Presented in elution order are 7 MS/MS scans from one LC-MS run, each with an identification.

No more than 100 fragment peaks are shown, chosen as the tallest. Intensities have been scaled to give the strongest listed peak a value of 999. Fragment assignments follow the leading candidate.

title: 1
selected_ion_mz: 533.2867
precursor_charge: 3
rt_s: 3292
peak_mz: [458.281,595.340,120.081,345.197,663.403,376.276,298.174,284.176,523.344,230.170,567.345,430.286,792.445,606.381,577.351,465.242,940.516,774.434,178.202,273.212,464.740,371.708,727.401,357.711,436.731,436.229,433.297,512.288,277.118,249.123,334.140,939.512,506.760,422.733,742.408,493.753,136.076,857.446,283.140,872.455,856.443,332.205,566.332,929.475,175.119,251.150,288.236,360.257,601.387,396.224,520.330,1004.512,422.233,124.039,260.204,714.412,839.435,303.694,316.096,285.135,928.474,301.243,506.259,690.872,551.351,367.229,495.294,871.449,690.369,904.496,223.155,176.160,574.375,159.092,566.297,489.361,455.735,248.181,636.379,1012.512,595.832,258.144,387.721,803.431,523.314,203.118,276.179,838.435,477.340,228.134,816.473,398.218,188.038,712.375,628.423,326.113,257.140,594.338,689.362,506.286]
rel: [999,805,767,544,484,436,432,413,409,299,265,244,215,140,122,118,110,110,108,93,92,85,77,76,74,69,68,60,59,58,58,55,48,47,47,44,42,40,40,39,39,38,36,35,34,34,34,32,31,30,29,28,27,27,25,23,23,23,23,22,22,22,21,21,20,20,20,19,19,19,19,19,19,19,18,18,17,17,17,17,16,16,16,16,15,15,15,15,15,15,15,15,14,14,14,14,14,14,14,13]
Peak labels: 376.276: y1 +K(+229.16) | 523.344: y2 +F | 727.401: y4 +GM(+15.99) | 856.443: y5 +E | 345.197: b1 +(+229.16)-D | 458.281: b2 +L | 595.340: b3 +H | 298.174: b3²⁺ | 742.408: b4 +F | 371.708: b4²⁺ | 871.449: b5 +E | 436.229: b5²⁺ | 928.474: b6 +G | 464.740: b6²⁺ | 606.381: y3-CH4SO | 663.403: y4-CH4SO | 792.445: y5-CH4SO | 838.435: y5-H2O | 939.512: y6-CH4SO | 455.735: b6-H2O²⁺ | 430.286: a2 | 567.345: a3 | 714.412: a4 | 223.155: int LH-CO | 249.123: int FE-CO | 251.150: int LH | 257.140: int HF-CO | 277.118: int FE | 285.135: int HF | 334.140: int FEG | 398.218: int LHF | 120.081: immonium F | 230.170: intact tag | 436.731: b5²⁺ iso1 | 857.446: y5 iso1
Hits: {"(+229.16)-DLHFEGM(+15.99)FK(+229.16)": "99%"}
Chemical formula: C68[13C]8H114N14[15N]2O19S
Calculated mass: 1596.8376 Da
Share of listed intensity explained: 73%
Cleavages seen: 8 of 8

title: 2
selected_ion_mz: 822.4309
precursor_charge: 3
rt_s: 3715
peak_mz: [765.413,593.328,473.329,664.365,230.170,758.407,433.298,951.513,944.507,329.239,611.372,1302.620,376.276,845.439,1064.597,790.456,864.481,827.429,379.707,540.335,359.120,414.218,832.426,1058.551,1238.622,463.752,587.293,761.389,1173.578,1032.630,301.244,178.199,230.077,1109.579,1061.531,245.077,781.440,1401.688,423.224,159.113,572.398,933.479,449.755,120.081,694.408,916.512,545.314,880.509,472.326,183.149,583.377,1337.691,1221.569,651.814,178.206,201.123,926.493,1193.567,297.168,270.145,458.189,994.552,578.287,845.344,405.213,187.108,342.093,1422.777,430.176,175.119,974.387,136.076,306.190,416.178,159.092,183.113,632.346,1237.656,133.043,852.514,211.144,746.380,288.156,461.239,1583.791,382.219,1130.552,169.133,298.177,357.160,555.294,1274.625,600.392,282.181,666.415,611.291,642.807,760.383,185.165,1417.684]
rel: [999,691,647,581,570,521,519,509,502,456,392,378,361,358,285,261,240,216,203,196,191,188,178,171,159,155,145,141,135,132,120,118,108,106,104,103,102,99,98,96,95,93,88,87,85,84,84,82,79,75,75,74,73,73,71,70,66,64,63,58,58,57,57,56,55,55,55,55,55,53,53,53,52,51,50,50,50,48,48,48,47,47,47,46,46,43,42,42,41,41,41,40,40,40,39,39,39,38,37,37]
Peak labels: 376.276: y1 +K(+229.16) | 433.298: y2 +G | 593.328: y3 +C(+57.02) | 297.168: y3²⁺ | 664.365: y4 +A | 765.413: y5 +T | 864.481: y6 +V | 951.513: y7 +S | 1064.597: y8 +L | 761.389: y12²⁺ | 329.239: b1 +(+229.16)-V | 540.335: b3 +PN | 611.372: b4 +A | 758.407: b5 +M(+15.99) | 845.439: b6 +S | 944.507: b7 +V | 1058.551: b8 +N | 1173.578: b9 +D | 1302.620: b10 +E | 1401.688: b11 +V | 694.408: b5-CH4SO | 781.440: b6-CH4SO | 827.429: b6-H2O | 880.509: b7-CH4SO | 926.493: b7-H2O | 994.552: b8-CH4SO | 1109.579: b9-CH4SO | 1238.622: b10-CH4SO | 1337.691: b11-CH4SO | 1583.791: b13-H2O | 301.244: a1 | 583.377: a4 | 916.512: a7 | 1274.625: a10 | 159.113: int SV-CO | 183.113: int LS-H2O | 187.108: int SV | 201.123: int LS | 230.077: int ND | 245.077: int DE | 270.145: int SVT-H2O | 288.156: int SVT | 359.120: int NDE | 416.178: int SVND | 430.176: int PNAM(+15.99) | 458.189: int VNDE | 133.043: immonium C(cam) | 230.170: intact tag
Hits: {"(+229.16)-VPNAM(+15.99)SVNDEVLSVTAC(+57.02)GK(+229.16)": "99%"}
Chemical formula: C98[13C]8H179N25[15N]2O35S2
Calculated mass: 2464.2707 Da
Share of listed intensity explained: 70%
Cleavages seen: 17 of 18

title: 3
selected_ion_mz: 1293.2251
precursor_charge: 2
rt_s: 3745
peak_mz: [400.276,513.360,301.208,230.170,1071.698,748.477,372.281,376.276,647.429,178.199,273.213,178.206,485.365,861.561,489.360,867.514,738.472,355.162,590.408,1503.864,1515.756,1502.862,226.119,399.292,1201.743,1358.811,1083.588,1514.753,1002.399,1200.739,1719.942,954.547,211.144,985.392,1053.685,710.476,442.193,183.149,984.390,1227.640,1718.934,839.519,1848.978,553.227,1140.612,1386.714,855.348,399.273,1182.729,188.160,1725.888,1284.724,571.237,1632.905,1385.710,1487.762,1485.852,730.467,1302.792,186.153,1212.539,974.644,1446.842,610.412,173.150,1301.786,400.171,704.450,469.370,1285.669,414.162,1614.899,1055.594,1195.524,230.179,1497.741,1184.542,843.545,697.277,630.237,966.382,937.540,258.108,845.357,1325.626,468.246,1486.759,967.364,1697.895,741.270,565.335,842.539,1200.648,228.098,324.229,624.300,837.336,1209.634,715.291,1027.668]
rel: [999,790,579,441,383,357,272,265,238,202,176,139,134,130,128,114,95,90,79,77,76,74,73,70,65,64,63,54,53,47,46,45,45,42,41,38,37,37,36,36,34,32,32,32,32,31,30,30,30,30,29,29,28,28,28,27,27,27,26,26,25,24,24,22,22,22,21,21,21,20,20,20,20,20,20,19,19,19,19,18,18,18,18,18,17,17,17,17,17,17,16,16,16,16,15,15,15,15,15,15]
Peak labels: 376.276: y1 +K(+229.16) | 489.360: y2 +L | 590.408: y3 +T | 647.429: y4 +G | 748.477: y5 +T | 861.561: y6 +I | 974.644: y7 +L | 1071.698: y8 +P | 1200.739: y9 +E | 1301.786: y10 +T | 1358.811: y11 +G | 1502.862: y13 +GS | 1718.934: y15 +SE | 301.208: b1 +(+229.16)-A | 400.276: b2 +V | 513.360: b3 +L | 610.412: b4 +P | 738.472: b5 +Q | 867.514: b6 +E | 954.547: b7 +S | 1083.588: b8 +E | 1140.612: b9 +G | 1227.640: b10 +S | 1385.710: b12 +GT | 1514.753: b13 +E | 730.467: y5-H2O | 843.545: y6-H2O | 1053.685: y8-H2O | 1182.729: y9-H2O | 1209.634: b10-H2O | 273.213: a1 | 372.281: a2 | 485.365: a3 | 710.476: a5 | 839.519: a6 | 1055.594: a8 | 1486.759: a13 | 1284.724: prec-NH3²⁺ | 183.149: int LP-CO | 211.144: int LP | 226.119: int PQ | 258.108: int QE | 324.229: int PLI | 355.162: int PQE | 442.193: int PQES | 468.246: int LPQE | 571.237: int PQESE | 230.170: intact tag | 1201.743: y9 iso1 | 1302.792: y10 iso1 | 1386.714: b12 iso1 | 1487.762: a13 iso1 | 1503.864: y13 iso1 | 1515.756: b13 iso1 | 1719.942: y15 iso1
Hits: {"(+229.16)-AVLPQESEGSGTEPLITGTLK(+229.16)": "99%"}
Chemical formula: C108[13C]8H195N25[15N]2O38
Calculated mass: 2584.4365 Da
Share of listed intensity explained: 83%
Cleavages seen: 20 of 20

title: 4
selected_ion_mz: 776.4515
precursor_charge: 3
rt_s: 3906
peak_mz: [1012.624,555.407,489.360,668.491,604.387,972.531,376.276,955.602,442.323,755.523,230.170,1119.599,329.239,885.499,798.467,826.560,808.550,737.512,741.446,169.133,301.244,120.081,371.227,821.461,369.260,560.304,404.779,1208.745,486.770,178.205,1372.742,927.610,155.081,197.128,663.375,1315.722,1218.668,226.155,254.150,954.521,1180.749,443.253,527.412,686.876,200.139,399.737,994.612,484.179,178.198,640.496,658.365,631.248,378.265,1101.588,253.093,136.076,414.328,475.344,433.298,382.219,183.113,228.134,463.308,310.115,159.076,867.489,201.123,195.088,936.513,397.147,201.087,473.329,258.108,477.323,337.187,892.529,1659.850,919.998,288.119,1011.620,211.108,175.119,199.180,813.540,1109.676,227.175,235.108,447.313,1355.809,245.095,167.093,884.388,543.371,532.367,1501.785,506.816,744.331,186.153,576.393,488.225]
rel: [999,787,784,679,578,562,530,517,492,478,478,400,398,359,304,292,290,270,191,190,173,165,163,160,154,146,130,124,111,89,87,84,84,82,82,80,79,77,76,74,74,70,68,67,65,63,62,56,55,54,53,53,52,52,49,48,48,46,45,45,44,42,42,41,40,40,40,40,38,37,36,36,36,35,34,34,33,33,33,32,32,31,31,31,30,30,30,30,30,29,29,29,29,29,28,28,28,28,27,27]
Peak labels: 376.276: y1 +K(+229.16) | 489.360: y2 +L | 604.387: y3 +D | 741.446: y4 +H | 371.227: y4²⁺ | 798.467: y5 +G | 399.737: y5²⁺ | 885.499: y6 +S | 443.253: y6²⁺ | 972.531: y7 +S | 486.770: y7²⁺ | 1119.599: y8 +F | 560.304: y8²⁺ | 1218.668: y9 +V | 1315.722: y10 +P | 658.365: y10²⁺ | 1372.742: y11 +G | 686.876: y11²⁺ | 1501.785: y12 +E | 1659.850: y14 +SA | 329.239: b1 +(+229.16)-V | 442.323: b2 +I | 555.407: b3 +I | 668.491: b4 +I | 755.523: b5 +S | 826.560: b6 +A | 955.602: b7 +E | 1012.624: b8 +G | 1109.676: b9 +P | 1208.745: b10 +V | 1355.809: b11 +F | 919.998: b16²⁺ | 867.489: y6-H2O | 954.521: y7-H2O | 1101.588: y8-H2O | 737.512: b5-H2O | 808.550: b6-H2O | 994.612: b8-H2O | 301.244: a1 | 414.328: a2 | 527.412: a3 | 640.496: a4 | 927.610: a7 | 1180.749: a10 | 155.081: int GP | 159.076: int SA | 167.093: int GH-CO | 169.133: int PV-CO | 183.113: int IS-H2O | 195.088: int GH | 197.128: int PV | 199.180: int II-CO | 201.087: int AE | 201.123: int IS | 227.175: int II | 235.108: int FS | 253.093: int HD | 254.150: int GPV | 258.108: int AEG | 288.119: int SAE | 310.115: int GHD | 397.147: int SGHD | 120.081: immonium F | 230.170: intact tag
Hits: {"(+229.16)-VIIISAEGPVFSSGHDLK(+229.16)": "99%"}
Chemical formula: C101[13C]8H177N23[15N]2O30
Calculated mass: 2326.3302 Da
Share of listed intensity explained: 87%
Cleavages seen: 17 of 17

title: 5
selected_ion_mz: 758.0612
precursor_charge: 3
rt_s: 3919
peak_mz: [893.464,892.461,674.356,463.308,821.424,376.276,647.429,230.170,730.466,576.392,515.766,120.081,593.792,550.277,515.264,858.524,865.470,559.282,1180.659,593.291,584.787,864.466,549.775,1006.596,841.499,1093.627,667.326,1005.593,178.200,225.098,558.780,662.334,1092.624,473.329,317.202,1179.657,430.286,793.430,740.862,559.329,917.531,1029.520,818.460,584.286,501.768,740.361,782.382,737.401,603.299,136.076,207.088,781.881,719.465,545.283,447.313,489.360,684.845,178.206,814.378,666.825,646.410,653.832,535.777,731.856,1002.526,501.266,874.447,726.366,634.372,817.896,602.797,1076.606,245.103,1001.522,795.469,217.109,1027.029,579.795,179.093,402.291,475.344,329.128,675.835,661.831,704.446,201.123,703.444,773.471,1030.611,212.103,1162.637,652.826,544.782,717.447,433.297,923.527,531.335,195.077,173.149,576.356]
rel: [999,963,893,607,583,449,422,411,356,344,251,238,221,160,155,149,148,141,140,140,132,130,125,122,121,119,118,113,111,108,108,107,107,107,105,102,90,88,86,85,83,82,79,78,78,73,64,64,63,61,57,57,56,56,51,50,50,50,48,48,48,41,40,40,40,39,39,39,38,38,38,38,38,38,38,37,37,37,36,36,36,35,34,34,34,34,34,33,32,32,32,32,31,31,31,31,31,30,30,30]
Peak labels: 376.276: y1 +K(+229.16) | 463.308: y2 +S | 576.392: y3 +L | 647.429: y4 +A | 317.202: b1 +(+229.16)-S | 430.286: b2 +I | 559.329: b3 +E | 674.356: b4 +D | 821.424: b5 +F | 892.461: b6 +A | 1029.520: b7 +H | 515.264: b7²⁺ | 558.780: b8²⁺ +S | 675.835: b10²⁺ +SF | 730.466: y5-CH4SO | 858.524: y6-CH4SO | 1005.593: y7-CH4SO | 1092.624: y8-CH4SO | 1179.657: y9-CH4SO | 874.447: b6-H2O | 549.775: b8-H2O²⁺ | 593.291: b9-H2O²⁺ | 666.825: b10-H2O²⁺ | 402.291: a2 | 531.335: a3 | 793.430: a5 | 864.466: a6 | 1001.522: a7 | 201.123: int LS | 207.088: int HS-H2O | 225.098: int HS | 120.081: immonium F | 230.170: intact tag | 550.277: b8-H2O²⁺ iso1 | 559.282: b8²⁺ iso1 | 893.464: b6 iso1 | 1002.526: a7 iso1 | 1006.596: y7-CH4SO iso1 | 1093.627: y8-CH4SO iso1 | 1180.659: y9-CH4SO iso1
Hits: {"(+229.16)-SIEDFAHSSFQM(+15.99)ALSK(+229.16)": "99%"}
Chemical formula: C95[13C]8H160N22[15N]2O31S
Calculated mass: 2271.1611 Da
Share of listed intensity explained: 71%
Cleavages seen: 13 of 15

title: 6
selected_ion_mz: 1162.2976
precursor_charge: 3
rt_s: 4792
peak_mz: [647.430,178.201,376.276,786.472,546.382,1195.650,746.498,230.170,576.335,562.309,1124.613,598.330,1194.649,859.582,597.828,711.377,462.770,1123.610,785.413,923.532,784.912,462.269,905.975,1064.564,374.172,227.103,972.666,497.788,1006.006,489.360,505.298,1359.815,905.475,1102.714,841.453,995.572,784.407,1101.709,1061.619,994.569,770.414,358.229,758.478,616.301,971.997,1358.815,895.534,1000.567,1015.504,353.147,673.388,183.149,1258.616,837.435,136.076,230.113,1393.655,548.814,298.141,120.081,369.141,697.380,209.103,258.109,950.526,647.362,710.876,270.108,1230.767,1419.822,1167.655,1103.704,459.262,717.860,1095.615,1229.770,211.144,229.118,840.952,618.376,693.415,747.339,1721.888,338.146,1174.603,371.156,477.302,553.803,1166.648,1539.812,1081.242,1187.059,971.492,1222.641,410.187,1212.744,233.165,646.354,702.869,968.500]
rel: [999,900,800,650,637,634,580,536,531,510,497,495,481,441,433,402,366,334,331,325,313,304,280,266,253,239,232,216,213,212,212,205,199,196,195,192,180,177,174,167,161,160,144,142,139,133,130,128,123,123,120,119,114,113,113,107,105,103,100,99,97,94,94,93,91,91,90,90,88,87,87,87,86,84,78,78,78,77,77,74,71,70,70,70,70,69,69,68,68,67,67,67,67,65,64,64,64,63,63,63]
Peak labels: 376.276: y1 +K(+229.16) | 489.360: y2 +I | 546.382: y3 +G | 647.430: y4 +T | 746.498: y5 +V | 859.582: y6 +L | 972.666: y7 +I | 1101.709: y8 +E | 1229.770: y9 +Q | 1358.815: y10 +E | 358.229: b1 +(+229.16)-Q | 505.298: b2 +F | 576.335: b3 +A | 673.388: b4 +P | 786.472: b5 +I | 923.532: b6 +H | 462.269: b6²⁺ | 994.569: b7 +A | 497.788: b7²⁺ | 1123.610: b8 +E | 562.309: b8²⁺ | 1194.649: b9 +A | 597.828: b9²⁺ | 646.354: b10²⁺ +P | 710.876: b11²⁺ +E | 784.407: b12²⁺ +F | 840.952: b13²⁺ +I | 905.475: b14²⁺ +E | 1212.744: y9-NH3 | 477.302: a2 | 758.478: a5 | 895.534: a6 | 1095.615: a8 | 1166.648: a9 | 183.149: int PI-CO | 209.103: int HA | 211.144: int PI | 227.103: int PE | 229.118: int VE | 230.113: int EQ-CO | 258.109: int EQ | 298.141: int EAP | 338.146: int HAE | 374.172: int PEF | 616.301: int PEFIE | 747.339: int PEFIEM | 120.081: immonium F | 230.170: intact tag | 598.330: b9²⁺ iso1 | 784.912: b12²⁺ iso1 | 785.413: b12²⁺ iso2 | 905.975: b14²⁺ iso1 | 995.572: b7 iso1 | 1102.714: y8 iso1 | 1167.655: a9 iso1 | 1195.650: b9 iso1 | 1230.767: y9 iso1 | 1359.815: y10 iso1
Hits: {"(+229.16)-QFAPIHAEAPEFIEMSVEQEILVTGIK(+229.16)": "99%"}
Chemical formula: C154[13C]8H256N34[15N]2O46S
Calculated mass: 3483.8729 Da
Share of listed intensity explained: 71%
Cleavages seen: 24 of 26

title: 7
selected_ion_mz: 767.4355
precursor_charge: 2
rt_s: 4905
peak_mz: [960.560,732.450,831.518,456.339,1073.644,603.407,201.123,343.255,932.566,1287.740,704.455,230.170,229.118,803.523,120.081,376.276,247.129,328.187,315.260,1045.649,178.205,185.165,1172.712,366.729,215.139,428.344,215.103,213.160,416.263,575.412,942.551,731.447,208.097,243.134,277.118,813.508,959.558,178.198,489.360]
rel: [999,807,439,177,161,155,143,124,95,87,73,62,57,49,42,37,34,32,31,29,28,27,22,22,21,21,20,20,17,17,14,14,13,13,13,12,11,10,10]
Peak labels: 247.129: y2 +ID | 343.255: b1 +(+229.16)-L | 456.339: b2 +I | 603.407: b3 +F | 732.450: b4 +E | 831.518: b5 +V | 960.560: b6 +E | 1073.644: b7 +L | 1172.712: b8 +V | 1287.740: b9 +D | 229.118: y2-H2O | 813.508: b5-H2O | 942.551: b6-H2O | 315.260: a1 | 428.344: a2 | 575.412: a3 | 704.455: a4 | 803.523: a5 | 932.566: a6 | 1045.649: a7 | 185.165: int LV-CO | 213.160: int LV | 215.103: int VD | 215.139: int EL-CO | 243.134: int EL | 277.118: int FE | 328.187: int LVD | 120.081: immonium F | 230.170: intact tag
Hits: {"(+229.16)-LIFEVELVDID": "99%"}
Chemical formula: C69[13C]4H117N12[15N]O22
Calculated mass: 1532.8541 Da
Share of listed intensity explained: 92%
Cleavages seen: 9 of 10

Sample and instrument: Sampled organism(s): Mus musculus. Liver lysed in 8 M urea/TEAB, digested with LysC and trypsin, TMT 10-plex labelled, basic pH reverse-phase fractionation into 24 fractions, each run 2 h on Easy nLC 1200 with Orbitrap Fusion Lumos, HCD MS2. Sample conditions: run type: fraction series; material: liver; genotype: Hlcs floxed; time: 24 h fasted; tmt mix: eGFP-injected control and iCre-injected Hlcs liver knockout; fraction: 4. For digestion, trypsin was used. Measured on Orbitrap Fusion Lumos (HCD).